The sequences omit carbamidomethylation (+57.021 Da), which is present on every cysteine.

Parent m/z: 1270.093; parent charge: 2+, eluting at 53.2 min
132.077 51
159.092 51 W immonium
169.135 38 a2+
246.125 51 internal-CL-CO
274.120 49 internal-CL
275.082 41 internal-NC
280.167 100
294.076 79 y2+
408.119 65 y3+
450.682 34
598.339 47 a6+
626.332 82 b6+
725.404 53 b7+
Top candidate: VPVGCLVSNYFPEPVTVSWNCD
Estimated probability: 60%
Other possibilities: none of these, probability 40%
Measured neutral mass: 2538.171 Da

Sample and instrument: The biological source of the sample is Equus caballus. The sample: material: synovial fluid; extract: native (no depletion). Digestion of the proteins employed trypsin. Note that the instrument was Q Exactive.